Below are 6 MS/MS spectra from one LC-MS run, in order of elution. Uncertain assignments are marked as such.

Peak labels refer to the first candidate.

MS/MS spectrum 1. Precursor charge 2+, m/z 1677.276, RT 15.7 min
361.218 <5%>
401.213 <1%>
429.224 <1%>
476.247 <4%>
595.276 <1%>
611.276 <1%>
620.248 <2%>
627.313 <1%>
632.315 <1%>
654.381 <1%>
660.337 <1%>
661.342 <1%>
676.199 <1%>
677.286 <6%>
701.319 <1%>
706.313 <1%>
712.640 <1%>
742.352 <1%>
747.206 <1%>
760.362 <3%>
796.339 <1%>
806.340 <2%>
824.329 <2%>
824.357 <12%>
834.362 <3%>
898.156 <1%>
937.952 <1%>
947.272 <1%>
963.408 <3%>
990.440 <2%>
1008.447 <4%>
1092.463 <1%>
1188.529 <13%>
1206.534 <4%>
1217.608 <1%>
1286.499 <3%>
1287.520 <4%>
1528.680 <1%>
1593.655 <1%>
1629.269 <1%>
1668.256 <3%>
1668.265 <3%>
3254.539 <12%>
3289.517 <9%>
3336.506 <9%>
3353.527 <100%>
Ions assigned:
  1188.529 b11-H2O
  824.357 b7
  677.286 b6
  361.218 y3
  1206.534 b11
  476.247 y4
  1008.447 b9
  760.362 b7-CH4SO
  963.408 y8
  1668.256 prec-NH3²⁺
  834.362 y7
  990.440 b9-H2O
  806.340 b7-H2O
  401.213 b4
  1092.463 y9
Candidate sequences:
  SKNAEM[Oxidation]FPSPTPPLVS[Phospho]PTAVIEEENDDSVR selected as M+1 (very weak)
  SKNAEM[Oxidation]FPSPTPPLVSPT[Phospho]AVIEEENDDSVR selected as M+1 (very weak)
  SKNAEM[Oxidation]FPSPT[Phospho]PPLVSPTAVIEEENDDSVR selected as M+1 (very weak)
Too few site-determining ions to place the modification firmly.
Protein match: Protein SRL3 (SRL3, P36167); Position in protein: 90-119; Protein's organism: Saccharomyces cerevisiae; Precursor neutral mass: 3352.537 Da (M+1 peak)

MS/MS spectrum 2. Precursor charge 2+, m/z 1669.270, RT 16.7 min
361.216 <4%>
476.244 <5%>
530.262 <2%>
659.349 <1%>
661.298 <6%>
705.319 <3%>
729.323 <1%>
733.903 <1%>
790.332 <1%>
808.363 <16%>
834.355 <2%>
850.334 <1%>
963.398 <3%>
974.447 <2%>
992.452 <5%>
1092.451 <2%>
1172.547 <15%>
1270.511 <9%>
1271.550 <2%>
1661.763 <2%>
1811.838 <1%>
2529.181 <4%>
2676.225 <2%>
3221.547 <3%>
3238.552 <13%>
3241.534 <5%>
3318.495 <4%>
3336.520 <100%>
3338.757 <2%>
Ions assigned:
  3336.520 prec
  808.363 b7
  1172.547 b11-H3PO4
  1270.511 b11
  661.298 b6
  476.244 y4
  992.452 b9
  2529.181 y23
  361.216 y3
  963.398 y8
  705.319 y6
  2676.225 y24
  530.262 b5
  834.355 y7
  974.447 b9-H2O
  1092.451 y9
Candidate sequences:
  SKNAEMFPSPT[Phospho]PPLVSPTAVIEEENDDSVR selected as M+1 (strong)
Elemental formula: C140H223N36O54PS; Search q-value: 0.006; Protein match: Protein SRL3 (SRL3, P36167); Position in protein: 90-119; Protein's organism: Saccharomyces cerevisiae; Precursor neutral mass: 3336.525 Da (M+1 peak); Stretches of unproven order: S1-E5, P8-S9, P10-T11, P12-I21, N25-D26, S28-R30

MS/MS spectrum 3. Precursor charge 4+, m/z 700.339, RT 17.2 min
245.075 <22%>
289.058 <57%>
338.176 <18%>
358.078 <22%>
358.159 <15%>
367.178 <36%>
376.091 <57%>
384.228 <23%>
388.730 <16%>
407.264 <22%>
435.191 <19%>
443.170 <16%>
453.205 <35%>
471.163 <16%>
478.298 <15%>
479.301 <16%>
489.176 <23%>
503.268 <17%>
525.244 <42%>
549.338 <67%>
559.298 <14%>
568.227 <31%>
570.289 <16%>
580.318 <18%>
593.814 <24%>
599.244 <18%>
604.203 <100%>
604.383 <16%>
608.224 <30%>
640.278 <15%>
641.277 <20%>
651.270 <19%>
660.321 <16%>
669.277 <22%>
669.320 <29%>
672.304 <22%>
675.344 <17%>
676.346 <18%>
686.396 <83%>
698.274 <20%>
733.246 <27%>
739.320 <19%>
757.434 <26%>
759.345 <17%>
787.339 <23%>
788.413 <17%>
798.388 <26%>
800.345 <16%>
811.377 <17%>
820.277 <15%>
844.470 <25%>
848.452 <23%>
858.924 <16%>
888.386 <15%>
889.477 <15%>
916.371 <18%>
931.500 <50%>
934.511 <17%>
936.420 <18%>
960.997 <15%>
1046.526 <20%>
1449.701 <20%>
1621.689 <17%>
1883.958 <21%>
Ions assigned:
  604.203 b5
  686.396 y6
  549.338 y5
  289.058 b2
  376.091 b3
  931.500 y9
  453.205 HSLD internal
  733.246 b6
  757.434 y7
  844.470 y8
  489.176 b4
  245.075 DE internal
  407.264 y3
  358.078 b3-H2O
  1046.526 y10
  471.163 b4-H2O
  358.159 LDE internal
  478.298 y4
  820.277 b7
Candidate sequences:
  C[Trioxidation]HSLDESKKFLSSLEDSSAHAAFLK (strong)
Elemental formula: C120H188N32O43S; Protein match: Protein SRL3 (SRL3, P36167); Position in protein: 170-194; Protein's organism: Saccharomyces cerevisiae; Precursor neutral mass: 2797.327 Da; Stretches of unproven order: C1-H2, K8-E15, F23-K25

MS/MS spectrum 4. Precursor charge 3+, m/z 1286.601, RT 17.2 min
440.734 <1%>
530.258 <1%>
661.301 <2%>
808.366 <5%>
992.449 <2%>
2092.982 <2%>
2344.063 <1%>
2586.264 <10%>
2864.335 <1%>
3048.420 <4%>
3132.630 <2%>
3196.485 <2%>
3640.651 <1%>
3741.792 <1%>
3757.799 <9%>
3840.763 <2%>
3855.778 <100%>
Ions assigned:
  3855.778 prec
  2586.264 y23
  808.366 b7
  3048.420 y27
  661.301 b6
  2092.982 y18
  992.449 b9
  530.258 b5
  3640.651 y32
  440.734 y7²⁺
  2864.335 y25
Candidate sequences:
  SKNAEMFPSPT[Phospho]PPLVSPTAVIEEENDDSVREFSR selected as M+2 (weak)
Precursor neutral mass: 3856.781 Da (M+2 peak)

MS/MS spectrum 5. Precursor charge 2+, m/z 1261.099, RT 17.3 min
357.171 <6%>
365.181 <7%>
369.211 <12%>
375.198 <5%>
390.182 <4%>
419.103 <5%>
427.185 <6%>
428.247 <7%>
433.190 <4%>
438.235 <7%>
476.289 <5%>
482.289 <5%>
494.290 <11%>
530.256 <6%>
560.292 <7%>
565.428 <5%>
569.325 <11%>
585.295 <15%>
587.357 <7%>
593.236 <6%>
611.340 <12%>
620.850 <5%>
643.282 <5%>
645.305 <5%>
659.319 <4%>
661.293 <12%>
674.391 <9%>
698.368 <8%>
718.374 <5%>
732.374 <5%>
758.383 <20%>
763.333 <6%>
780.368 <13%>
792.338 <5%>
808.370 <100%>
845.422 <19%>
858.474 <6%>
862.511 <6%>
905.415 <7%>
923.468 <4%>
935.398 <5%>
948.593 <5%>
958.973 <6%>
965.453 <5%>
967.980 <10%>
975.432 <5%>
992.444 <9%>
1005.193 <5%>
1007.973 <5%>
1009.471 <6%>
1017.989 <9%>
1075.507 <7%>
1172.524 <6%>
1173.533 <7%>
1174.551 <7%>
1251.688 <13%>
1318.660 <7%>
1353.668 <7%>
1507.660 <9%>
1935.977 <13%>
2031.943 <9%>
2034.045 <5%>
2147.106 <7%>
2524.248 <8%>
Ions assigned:
  808.370 b7
  758.383 y7
  845.422 y8
  780.368 a7
  1251.688 y12
  611.340 PTAVIE internal
  661.293 b6
  369.211 PTAV internal
  967.980 b19-H3PO4²⁺
  992.444 b9
  905.415 b8
  2147.106 b21-H3PO4
  560.292 y5
  1173.533 b11-H3PO4 iso1
  1172.524 b11-H3PO4
  530.256 b5
  975.432 b9-NH3
  2034.045 b20-H3PO4
  643.282 b6-H2O
  1007.973 b19-H2O²⁺
  390.182 y3
Candidate sequences:
  SKNAEMFPSPT[Phospho]PPLVSPTAVIEE (strong)
Elemental formula: C109H174N25O39PS; Protein match: Protein SRL3 (SRL3, P36167); Position in protein: 90-112; Protein's organism: Saccharomyces cerevisiae; Precursor neutral mass: 2520.183 Da; Stretches of unproven order: S1-E5, P10-T11, P12-V15, P17-T18, A19-V20, I21-E23

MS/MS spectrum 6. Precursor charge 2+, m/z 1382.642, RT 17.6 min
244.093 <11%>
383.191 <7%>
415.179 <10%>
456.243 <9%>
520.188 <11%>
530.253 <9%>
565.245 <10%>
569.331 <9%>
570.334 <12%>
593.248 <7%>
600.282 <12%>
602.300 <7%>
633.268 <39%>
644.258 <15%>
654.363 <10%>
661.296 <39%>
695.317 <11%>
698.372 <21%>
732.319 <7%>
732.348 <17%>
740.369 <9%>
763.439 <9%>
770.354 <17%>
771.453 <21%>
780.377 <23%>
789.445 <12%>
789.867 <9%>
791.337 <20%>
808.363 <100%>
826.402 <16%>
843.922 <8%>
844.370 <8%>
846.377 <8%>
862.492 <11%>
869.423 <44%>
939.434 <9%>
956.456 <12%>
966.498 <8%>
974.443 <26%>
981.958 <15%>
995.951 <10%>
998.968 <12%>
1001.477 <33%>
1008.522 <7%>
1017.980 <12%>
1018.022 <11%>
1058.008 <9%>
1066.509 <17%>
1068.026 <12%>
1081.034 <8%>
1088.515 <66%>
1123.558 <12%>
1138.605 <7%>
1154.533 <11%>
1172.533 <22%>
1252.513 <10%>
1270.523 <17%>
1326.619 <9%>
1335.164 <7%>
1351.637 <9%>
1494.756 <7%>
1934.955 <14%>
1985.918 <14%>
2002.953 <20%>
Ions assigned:
  808.363 b7
  1088.515 y10
  661.296 b6
  633.268 y5
  1001.477 y9
  974.443 b9-H3PO4
  1172.533 b11-H3PO4
  791.337 b7-NH3
  732.348 y6
  1270.523 b11
  1066.509 b20²⁺
  1934.955 b19-H3PO4
  244.093 y2-H2O
  520.188 y4
  1252.513 b11-H2O
  740.369 b14-H3PO4²⁺
  1058.008 b20-NH3²⁺
  530.253 b5
  1494.756 y14
  1138.605 b22-H3PO4²⁺
Candidate sequences:
  SKNAEMFPS[Phospho]PTPPLVSPTAVIEEEN (moderate)
  SKNAEMFPSPT[Phospho]PPLVSPTAVIEEEN (very weak)
Too few site-determining ions to place the modification firmly.
Protein match: Protein SRL3 (SRL3, P36167); Position in protein: 90-114; Protein's organism: Saccharomyces cerevisiae; Precursor neutral mass: 2763.269 Da

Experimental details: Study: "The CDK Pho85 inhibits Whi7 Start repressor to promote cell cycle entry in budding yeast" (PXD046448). This sample is of Saccharomyces cerevisiae origin. Phosphoproteomics of budding yeast comparing wild-type and pho85 deletion cells expressing GAL1-driven WHI7-HA induced with beta-estradiol. Whi7 was immunoprecipitated and phosphopeptides were enriched to find Pho85-dependent phosphorylation. Sample details: genotype: wild type; method: TiO2 phospho enrichment, timsTOF Flex ddaPASEF. Digestion enzyme: trypsin.